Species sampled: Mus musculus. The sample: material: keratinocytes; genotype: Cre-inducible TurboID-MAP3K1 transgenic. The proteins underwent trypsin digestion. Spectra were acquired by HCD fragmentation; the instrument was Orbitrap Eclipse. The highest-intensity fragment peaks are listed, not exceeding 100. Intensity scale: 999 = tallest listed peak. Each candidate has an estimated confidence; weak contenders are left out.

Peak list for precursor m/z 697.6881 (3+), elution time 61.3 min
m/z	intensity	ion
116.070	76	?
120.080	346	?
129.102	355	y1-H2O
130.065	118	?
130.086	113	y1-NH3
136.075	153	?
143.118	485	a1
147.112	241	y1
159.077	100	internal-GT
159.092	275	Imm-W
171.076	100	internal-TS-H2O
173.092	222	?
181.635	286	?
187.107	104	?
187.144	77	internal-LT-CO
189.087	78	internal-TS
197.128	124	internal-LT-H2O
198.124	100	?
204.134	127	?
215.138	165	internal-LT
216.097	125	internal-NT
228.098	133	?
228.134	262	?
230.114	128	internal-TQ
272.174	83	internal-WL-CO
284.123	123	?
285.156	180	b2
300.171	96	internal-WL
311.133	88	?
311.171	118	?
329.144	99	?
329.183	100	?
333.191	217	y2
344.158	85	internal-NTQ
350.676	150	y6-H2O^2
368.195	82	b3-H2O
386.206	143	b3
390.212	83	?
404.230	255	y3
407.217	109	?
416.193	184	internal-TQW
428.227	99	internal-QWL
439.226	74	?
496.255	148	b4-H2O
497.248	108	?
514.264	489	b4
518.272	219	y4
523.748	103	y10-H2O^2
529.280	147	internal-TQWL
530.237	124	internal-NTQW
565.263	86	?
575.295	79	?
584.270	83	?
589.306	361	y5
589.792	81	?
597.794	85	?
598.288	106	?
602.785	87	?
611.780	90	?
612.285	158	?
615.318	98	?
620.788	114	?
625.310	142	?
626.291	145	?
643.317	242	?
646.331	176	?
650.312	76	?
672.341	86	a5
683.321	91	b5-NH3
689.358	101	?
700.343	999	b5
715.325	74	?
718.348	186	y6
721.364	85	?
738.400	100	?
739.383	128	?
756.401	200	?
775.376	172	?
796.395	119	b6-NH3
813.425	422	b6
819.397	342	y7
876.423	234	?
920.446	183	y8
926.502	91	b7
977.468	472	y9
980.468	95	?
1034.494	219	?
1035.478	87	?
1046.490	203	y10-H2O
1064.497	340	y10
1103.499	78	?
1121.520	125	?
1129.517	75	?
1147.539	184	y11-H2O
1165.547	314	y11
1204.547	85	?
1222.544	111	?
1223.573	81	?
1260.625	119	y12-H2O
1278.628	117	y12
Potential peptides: {"[Carbamidomethyl]-INTQWLLTSGTTEANAWK": "65%"}
Neutral mass: 2090.042 Da